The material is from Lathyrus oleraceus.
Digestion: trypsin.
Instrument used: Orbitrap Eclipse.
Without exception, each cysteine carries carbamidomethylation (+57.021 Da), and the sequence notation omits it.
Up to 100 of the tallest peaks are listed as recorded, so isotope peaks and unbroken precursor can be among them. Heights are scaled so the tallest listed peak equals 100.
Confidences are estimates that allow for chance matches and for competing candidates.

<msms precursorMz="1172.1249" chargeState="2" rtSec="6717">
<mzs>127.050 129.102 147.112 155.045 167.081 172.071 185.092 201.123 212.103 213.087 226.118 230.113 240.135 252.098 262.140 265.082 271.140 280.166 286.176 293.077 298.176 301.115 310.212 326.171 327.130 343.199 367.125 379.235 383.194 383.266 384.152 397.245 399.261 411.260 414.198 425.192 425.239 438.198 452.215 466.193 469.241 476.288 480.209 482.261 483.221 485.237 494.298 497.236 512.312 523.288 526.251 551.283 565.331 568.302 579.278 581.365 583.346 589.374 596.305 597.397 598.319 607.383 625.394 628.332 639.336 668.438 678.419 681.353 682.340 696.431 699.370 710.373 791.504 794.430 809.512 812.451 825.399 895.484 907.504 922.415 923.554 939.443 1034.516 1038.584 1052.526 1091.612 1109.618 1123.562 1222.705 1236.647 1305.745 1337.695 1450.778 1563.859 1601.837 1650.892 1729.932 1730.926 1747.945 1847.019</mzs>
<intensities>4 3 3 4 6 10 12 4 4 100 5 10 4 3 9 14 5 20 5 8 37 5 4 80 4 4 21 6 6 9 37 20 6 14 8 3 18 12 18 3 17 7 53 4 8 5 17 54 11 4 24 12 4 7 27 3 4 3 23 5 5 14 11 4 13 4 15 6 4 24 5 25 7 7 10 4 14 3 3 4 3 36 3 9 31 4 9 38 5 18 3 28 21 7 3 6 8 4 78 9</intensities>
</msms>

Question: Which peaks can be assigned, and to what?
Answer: 147.11 = y1 +K, 262.14 = y2 +D, 526.25 = y4 +TY, 639.34 = y5 +L, 710.37 = y6 +A, 825.40 = y7 +D, 939.44 = y8 +N, 1052.53 = y9 +I, 1123.56 = y10 +A, 1236.65 = y11 +L, 1337.70 = y12 +T, 1450.78 = y13 +L, 1563.86 = y14 +L, 1650.89 = y15 +S, 1747.95 = y16 +P, 1847.02 = y17 +V, 172.07 = b2 +GN, 384.15 = b4 +PD, 497.24 = b5 +I, 596.31 = b6 +V, 129.10 = y1-H2O, 922.42 = y8-NH3, 1034.52 = y9-H2O, 1729.93 = y16-H2O, 155.05 = b2-NH3, 252.10 = b3-NH3, 367.13 = b4-NH3, 480.21 = b5-NH3, 579.28 = b6-NH3, 469.24 = a5, 167.08 = internal PS-H2O, 185.09 = internal PS, 201.12 = internal SL, 212.10 = internal NP, 213.09 = internal PD, 280.17 = internal PSL-H2O, 286.18 = internal TLA, 298.18 = internal PSL, 301.12 = internal NDA, 310.21 = internal IVP, 326.17 = internal PDI, 327.13 = internal NPD, 397.25 = internal IVPS, 399.26 = internal LTLA, 411.26 = internal PSLL, 414.20 = internal AIND, 425.24 = internal PDIV, 512.31 = internal PSLLT, 625.39 = internal PSLLTL, 1730.93 = y16-H2O M+1

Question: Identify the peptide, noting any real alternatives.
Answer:
  GNPDIVPSLLTLAINDALTYDK (high)

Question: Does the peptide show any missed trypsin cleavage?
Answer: The peptide contains none.